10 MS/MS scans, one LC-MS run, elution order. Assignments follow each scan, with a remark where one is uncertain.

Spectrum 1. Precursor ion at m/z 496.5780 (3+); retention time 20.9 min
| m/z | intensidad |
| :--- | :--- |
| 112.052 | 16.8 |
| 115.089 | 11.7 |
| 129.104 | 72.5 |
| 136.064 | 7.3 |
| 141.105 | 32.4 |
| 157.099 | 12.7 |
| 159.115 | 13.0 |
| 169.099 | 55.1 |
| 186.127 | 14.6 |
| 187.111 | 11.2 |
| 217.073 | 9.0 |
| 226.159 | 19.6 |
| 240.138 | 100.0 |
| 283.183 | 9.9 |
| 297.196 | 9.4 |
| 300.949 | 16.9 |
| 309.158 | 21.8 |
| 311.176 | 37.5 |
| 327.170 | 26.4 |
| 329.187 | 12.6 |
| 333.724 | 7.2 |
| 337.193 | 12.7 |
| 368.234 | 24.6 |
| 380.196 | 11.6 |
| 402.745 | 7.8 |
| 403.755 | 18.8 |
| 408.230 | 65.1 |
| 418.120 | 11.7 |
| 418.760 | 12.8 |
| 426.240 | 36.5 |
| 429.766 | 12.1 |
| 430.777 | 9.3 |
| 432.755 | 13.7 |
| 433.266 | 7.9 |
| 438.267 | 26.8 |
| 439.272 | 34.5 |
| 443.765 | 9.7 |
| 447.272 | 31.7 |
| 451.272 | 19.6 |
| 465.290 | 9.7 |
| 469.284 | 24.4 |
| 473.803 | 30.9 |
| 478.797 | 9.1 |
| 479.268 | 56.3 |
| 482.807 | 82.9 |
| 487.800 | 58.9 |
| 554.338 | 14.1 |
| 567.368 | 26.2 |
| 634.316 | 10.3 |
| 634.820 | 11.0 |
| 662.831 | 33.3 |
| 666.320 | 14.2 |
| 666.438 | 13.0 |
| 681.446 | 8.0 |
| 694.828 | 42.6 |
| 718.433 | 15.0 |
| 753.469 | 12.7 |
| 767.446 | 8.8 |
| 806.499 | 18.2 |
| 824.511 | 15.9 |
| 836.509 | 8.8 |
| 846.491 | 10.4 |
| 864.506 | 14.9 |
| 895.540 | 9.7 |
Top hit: no confident match

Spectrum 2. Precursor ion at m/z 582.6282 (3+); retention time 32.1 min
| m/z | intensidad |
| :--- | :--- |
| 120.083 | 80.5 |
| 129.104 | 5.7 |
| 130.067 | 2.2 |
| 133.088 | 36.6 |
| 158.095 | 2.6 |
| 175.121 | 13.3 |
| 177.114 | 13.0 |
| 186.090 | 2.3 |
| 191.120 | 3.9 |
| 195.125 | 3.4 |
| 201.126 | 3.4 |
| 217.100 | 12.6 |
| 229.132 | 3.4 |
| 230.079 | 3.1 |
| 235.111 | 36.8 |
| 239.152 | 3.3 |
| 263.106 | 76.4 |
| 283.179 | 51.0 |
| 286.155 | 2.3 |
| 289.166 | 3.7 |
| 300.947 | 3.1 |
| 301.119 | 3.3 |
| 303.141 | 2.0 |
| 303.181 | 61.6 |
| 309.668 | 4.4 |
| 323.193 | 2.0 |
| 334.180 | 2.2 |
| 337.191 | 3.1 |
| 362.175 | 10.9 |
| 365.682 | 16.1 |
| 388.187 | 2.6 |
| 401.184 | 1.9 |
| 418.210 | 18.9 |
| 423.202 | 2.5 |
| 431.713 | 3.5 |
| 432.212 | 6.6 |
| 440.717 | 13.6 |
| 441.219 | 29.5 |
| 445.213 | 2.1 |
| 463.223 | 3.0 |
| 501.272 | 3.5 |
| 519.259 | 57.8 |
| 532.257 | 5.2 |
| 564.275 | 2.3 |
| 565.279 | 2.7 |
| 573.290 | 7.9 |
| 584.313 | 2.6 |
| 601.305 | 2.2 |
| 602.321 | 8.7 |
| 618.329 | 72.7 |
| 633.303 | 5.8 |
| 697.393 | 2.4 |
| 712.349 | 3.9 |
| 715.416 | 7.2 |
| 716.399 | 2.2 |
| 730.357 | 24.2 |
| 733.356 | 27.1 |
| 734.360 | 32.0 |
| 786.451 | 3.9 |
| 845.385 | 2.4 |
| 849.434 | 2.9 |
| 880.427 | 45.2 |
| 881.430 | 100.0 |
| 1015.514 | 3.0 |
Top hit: unidentified

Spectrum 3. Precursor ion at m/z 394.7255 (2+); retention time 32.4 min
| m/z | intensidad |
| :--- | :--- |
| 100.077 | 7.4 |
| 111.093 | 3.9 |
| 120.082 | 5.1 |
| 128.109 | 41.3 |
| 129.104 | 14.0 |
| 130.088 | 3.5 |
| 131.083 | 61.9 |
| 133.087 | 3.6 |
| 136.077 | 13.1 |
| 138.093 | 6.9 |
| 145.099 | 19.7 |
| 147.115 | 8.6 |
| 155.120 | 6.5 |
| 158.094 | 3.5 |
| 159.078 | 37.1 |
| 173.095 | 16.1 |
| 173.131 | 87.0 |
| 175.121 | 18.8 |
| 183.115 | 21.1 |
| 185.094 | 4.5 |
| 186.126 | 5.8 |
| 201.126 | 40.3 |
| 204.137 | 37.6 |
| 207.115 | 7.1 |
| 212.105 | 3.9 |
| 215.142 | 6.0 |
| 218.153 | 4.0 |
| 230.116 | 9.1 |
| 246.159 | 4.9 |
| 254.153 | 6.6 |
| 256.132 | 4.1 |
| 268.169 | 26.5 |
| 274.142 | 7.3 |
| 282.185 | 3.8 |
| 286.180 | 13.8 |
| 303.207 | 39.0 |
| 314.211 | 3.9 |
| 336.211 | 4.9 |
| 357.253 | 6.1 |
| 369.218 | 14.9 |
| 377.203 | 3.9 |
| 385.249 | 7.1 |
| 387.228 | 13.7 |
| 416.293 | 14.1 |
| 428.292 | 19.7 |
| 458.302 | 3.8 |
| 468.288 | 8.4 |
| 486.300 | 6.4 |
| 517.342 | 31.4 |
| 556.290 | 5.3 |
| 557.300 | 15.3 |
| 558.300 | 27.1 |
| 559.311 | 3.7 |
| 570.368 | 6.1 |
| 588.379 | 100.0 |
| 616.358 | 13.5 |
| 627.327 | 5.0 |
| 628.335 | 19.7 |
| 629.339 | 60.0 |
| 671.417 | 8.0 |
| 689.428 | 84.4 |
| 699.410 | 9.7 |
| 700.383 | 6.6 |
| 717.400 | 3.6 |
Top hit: ATGMPLAK (high)
Molecular formula: C34H61N9O10S | Mass error: +13.0 ppm | Order not fixed by the main ion series: P5-L6
Assigned peaks:
147.12,y1+
218.15,y2+
428.29,y4+
616.36,y6+
717.40,y7+
173.10,b2+
230.12,b3+
129.10,y1-H2O+
130.09,y1-NH3+
201.13,y2-NH3+
314.21,y3-NH3+
700.38,y7-NH3+
212.11,b3-H2O+
145.10,a2+
Probably mixed in: VTATLVGK (2+), giving y2+ 204.14, y3+ 303.21, y4+ 416.29, b5+ 486.30, y5+ 517.34, y6+ 588.38, y7+ 689.43

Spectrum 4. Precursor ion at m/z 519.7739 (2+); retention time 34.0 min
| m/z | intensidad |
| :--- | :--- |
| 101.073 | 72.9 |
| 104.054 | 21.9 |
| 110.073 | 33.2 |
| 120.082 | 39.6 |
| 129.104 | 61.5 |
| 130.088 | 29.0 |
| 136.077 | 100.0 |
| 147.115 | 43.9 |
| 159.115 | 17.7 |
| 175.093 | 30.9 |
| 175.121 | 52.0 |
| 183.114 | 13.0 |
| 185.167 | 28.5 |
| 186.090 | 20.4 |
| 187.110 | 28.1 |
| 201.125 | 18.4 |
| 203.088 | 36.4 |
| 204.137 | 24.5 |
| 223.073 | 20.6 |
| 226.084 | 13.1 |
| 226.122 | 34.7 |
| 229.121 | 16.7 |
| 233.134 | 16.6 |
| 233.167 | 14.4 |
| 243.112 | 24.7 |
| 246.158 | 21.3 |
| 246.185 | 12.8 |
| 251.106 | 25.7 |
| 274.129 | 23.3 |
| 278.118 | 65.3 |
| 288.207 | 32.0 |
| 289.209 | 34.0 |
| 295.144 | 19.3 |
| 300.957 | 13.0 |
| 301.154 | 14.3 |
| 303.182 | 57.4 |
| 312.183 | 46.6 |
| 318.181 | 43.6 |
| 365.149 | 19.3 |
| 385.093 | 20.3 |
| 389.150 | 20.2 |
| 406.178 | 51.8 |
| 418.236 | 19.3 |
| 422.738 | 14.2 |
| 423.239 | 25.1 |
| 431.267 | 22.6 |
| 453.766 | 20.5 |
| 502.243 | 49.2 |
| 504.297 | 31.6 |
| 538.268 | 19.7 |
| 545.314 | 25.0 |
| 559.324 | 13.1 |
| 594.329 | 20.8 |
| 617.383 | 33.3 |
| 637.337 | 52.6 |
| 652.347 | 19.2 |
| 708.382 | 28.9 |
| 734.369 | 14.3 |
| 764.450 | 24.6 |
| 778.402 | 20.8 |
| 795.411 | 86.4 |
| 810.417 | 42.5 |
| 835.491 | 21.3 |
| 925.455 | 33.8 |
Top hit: GSVSNYINGK (high)
Molecular formula: C44H71N13O16 | Mass error: +18.3 ppm | Order not fixed by the main ion series: G1-V3
Assigned peaks:
147.12,y1+
204.14,y2+
318.18,y3+
431.27,y4+
594.33,y5+
708.38,y6+
795.41,y7+
129.10,y1-H2O+
130.09,y1-NH3+
187.11,y2-NH3+
301.15,y3-NH3+
226.12,b3-H2O+
365.15,int. SNY
136.08,Y immonium

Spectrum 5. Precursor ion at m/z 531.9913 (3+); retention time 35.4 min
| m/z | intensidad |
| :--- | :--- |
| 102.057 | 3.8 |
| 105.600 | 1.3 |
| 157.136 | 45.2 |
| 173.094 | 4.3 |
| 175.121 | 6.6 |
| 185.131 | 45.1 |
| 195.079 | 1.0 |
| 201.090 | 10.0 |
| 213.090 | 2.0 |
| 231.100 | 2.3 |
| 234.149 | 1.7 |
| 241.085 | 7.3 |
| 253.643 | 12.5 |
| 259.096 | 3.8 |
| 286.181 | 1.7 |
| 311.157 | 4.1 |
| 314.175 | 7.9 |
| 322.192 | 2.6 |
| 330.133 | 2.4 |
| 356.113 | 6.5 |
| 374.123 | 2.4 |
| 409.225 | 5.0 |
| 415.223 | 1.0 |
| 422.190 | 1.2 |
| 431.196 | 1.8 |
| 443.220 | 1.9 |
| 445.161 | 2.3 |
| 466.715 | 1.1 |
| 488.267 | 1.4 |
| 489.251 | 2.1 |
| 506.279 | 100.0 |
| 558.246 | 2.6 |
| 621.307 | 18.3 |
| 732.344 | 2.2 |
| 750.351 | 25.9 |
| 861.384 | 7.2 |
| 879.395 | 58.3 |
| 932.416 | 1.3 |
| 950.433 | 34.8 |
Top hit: unassigned

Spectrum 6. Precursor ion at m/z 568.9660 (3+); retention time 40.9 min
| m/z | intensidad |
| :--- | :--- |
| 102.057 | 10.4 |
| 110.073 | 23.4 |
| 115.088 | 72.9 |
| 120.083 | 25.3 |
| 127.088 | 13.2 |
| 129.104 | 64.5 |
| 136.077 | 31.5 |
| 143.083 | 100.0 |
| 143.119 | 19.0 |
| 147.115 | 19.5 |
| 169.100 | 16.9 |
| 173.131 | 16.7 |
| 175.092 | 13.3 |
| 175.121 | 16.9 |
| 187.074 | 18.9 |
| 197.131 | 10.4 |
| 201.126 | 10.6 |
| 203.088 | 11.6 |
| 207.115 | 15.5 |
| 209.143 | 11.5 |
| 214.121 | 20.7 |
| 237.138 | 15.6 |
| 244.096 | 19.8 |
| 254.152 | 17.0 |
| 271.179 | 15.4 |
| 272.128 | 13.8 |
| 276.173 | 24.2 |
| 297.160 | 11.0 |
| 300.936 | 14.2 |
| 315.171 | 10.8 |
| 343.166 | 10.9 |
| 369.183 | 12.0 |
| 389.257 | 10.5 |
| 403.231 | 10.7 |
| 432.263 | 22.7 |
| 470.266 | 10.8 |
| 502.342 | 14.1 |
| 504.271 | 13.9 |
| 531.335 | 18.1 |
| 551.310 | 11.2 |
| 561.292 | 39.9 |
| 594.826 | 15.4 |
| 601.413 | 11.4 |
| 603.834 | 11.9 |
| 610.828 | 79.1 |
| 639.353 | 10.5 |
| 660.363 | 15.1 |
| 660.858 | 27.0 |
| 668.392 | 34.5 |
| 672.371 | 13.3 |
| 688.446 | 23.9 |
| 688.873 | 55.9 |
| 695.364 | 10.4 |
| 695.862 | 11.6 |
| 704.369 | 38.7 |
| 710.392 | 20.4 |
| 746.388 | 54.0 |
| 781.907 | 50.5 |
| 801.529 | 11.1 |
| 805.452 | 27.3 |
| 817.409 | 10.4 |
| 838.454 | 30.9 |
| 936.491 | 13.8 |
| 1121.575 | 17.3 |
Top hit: no reliable match

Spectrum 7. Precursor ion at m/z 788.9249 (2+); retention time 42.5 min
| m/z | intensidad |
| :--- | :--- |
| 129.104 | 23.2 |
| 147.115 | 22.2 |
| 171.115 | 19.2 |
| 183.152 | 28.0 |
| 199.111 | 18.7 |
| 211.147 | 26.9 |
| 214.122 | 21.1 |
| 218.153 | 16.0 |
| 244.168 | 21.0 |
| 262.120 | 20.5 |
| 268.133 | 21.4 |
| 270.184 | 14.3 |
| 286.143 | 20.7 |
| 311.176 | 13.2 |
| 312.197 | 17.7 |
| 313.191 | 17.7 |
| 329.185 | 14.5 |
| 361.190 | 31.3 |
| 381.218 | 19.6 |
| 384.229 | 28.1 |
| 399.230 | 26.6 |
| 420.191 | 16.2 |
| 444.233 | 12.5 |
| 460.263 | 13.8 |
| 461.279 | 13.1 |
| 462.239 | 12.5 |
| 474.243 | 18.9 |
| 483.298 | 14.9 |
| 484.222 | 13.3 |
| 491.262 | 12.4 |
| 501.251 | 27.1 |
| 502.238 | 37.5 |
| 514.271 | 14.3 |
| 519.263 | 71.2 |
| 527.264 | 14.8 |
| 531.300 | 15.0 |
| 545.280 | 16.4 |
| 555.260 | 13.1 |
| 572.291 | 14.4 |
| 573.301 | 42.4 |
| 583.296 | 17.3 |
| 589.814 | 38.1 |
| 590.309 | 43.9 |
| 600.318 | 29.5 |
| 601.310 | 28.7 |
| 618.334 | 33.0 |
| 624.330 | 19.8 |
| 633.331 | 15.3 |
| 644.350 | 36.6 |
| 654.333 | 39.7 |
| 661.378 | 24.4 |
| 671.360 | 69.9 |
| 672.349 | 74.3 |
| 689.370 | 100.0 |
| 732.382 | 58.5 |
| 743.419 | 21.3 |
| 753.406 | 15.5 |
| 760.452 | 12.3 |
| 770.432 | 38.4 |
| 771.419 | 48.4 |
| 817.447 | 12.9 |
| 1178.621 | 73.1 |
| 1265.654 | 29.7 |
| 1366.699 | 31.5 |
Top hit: no peptide assigned

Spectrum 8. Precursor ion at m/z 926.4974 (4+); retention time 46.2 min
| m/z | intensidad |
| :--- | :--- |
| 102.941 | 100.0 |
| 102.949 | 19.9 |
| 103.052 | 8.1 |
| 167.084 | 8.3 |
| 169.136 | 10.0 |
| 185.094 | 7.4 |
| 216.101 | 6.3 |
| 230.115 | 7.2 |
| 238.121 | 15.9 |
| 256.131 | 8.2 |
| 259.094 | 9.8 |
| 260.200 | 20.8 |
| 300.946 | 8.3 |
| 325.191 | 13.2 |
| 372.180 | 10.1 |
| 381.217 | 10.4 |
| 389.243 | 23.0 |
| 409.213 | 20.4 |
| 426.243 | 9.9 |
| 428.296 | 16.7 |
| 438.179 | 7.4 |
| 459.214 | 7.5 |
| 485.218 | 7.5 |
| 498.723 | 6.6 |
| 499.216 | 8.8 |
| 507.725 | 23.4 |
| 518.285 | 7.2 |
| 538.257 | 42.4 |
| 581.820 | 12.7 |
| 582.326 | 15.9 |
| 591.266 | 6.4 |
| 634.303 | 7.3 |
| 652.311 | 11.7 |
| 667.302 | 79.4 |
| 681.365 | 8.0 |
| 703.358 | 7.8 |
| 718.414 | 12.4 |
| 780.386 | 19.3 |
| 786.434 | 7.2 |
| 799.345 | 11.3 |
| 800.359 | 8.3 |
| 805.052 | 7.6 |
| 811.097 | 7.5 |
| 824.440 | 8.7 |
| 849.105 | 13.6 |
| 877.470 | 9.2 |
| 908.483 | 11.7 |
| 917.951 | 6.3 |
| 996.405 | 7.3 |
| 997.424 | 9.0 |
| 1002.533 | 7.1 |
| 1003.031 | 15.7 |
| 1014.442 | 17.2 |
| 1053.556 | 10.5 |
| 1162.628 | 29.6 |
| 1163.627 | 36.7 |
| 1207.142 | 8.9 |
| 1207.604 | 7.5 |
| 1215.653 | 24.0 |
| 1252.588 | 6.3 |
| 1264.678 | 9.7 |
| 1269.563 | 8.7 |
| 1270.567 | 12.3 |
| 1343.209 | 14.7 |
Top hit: no confident match

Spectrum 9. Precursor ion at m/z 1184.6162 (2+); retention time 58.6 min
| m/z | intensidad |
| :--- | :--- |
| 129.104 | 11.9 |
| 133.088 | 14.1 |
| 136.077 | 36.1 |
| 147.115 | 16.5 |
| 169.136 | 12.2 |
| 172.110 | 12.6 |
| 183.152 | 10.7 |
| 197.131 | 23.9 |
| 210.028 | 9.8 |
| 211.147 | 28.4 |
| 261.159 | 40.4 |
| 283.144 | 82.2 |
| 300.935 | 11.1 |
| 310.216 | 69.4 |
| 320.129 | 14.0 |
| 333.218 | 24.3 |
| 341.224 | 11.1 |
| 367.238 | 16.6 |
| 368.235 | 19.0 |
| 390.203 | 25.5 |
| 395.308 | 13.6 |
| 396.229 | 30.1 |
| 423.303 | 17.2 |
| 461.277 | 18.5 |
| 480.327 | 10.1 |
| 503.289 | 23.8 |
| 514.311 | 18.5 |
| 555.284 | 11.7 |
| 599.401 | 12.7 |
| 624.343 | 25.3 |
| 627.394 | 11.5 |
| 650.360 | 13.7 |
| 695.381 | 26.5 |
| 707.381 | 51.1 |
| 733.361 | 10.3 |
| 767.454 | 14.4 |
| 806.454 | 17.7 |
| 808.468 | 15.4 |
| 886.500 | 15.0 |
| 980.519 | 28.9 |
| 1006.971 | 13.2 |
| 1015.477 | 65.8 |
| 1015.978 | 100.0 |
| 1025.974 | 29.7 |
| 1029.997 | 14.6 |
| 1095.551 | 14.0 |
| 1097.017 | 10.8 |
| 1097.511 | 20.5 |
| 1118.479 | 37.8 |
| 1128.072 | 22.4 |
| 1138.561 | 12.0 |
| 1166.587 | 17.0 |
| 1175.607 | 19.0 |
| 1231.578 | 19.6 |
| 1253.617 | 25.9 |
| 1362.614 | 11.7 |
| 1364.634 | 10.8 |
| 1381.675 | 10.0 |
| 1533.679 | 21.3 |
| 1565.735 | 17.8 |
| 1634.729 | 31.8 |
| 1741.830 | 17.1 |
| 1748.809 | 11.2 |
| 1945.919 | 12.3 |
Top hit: none found

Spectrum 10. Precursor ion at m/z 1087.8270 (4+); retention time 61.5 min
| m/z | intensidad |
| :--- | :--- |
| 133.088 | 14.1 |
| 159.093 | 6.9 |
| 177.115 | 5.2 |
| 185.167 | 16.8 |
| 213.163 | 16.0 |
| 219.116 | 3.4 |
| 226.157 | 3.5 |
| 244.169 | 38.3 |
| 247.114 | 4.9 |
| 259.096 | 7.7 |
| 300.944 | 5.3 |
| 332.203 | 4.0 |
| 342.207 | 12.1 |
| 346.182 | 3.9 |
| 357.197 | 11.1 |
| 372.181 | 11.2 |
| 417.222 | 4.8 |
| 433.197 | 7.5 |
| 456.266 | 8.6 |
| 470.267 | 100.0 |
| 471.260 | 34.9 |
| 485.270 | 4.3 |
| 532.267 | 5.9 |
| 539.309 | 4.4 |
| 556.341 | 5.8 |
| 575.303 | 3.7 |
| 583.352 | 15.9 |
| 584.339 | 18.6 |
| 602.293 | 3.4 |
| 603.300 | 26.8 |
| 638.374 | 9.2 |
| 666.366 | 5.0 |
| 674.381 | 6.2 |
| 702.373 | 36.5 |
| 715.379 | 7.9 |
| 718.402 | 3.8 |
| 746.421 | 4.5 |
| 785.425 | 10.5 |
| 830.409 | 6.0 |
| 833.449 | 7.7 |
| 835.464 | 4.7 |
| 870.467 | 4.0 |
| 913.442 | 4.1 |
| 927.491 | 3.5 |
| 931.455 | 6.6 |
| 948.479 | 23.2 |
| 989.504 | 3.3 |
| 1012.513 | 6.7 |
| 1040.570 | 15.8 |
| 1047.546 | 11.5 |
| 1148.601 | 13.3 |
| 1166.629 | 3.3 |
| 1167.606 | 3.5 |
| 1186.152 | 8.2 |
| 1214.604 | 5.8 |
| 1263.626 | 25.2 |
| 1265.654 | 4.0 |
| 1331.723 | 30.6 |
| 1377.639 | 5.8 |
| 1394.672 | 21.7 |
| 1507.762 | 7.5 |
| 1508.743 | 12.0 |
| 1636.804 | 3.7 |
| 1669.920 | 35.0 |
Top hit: none found

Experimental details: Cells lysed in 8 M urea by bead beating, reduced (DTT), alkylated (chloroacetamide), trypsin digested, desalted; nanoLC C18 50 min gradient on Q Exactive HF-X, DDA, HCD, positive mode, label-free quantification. Sample details: material: bacterial cells; medium: meat simulation medium; time: exponential growth phase. The sample was digested using trypsin. Acquired on Q Exactive HF-X with HCD.